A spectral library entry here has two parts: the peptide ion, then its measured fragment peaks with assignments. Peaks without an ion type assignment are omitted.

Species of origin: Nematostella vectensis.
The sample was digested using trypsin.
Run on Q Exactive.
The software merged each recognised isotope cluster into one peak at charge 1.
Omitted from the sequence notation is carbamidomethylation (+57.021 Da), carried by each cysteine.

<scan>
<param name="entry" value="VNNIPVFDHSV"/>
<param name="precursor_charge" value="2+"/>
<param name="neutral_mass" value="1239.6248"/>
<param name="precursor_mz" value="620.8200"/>
<productMz>86.097 87.056 110.072 120.081 169.134 197.092 197.128 200.139 214.118 225.098 228.134 229.093 253.094 300.167 311.135 324.164 328.161 342.177 400.160 413.250 441.244 448.240 457.204 459.225 586.259 596.283 604.271 683.314 703.337 782.381 800.393 913.473 1027.508</productMz>
<RelativeIntensity>44.7 17.9 15.6 20.9 6.5 8.5 7.3 18.7 73.9 7.0 16.6 16.5 6.2 3.3 11.6 7.2 89.9 24.9 3.2 13.0 7.7 4.4 8.3 8.7 4.8 24.7 15.5 12.6 3.8 18.8 100.0 4.9 3.6</RelativeIntensity>
<ion>"immonium L/I" "immonium N" "immonium H" "immonium F" "PV-CO internal" "b2-NH3" "PV internal" "NI-CO internal" "b2" "HS internal" "NI internal" "NN internal" "DH internal" "a3" "b3-NH3" "y3-H2O" "b3" "y3" "FDH internal" "a4" "b4" "y8-H2O²⁺" "y4" "PVFD internal" "y5-H2O" "PVFDH internal" "y5" "PVFDHS internal" "y6" "y7-H2O" "y7" "y8" "y9"</ion>
</scan>
Confidence: 99%

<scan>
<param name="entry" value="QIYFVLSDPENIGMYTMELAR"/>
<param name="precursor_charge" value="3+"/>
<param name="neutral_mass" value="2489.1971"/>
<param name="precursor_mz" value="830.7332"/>
<productMz>173.129 175.119 183.113 185.165 199.107 200.140 201.124 213.160 214.155 227.103 228.134 242.150 244.093 246.156 341.145 357.176 388.188 405.214 410.206 454.227 488.285 535.256 552.281 619.324 634.323 651.351 720.368 764.436 883.431 948.482 966.493 1014.477 1071.496 1184.573</productMz>
<RelativeIntensity>2.7 14.6 2.9 3.9 2.7 3.3 7.3 3.6 9.0 10.1 6.3 3.9 2.1 2.8 16.1 3.0 7.5 6.6 3.1 2.6 2.2 8.7 6.6 7.1 6.5 10.0 28.6 5.6 34.0 6.9 7.5 10.7 100.0 9.6</RelativeIntensity>
<ion>"LS-CO internal" "y1" "LS-H2O internal" "VL-CO internal" "PE-CO internal" "NI-CO internal" "LS internal" "VL internal" "a2" "PE internal" "NI internal" "b2" "EN internal" "y2" "PEN internal" "ENI internal" "b3-NH3" "b3" "YFV internal" "PENI internal" "y4" "b4-NH3" "b4" "y5" "b5-NH3" "b5" "y6" "b6" "y7" "b8-H2O" "b8" "y8" "y9" "y10"</ion>
</scan>
Confidence: 90%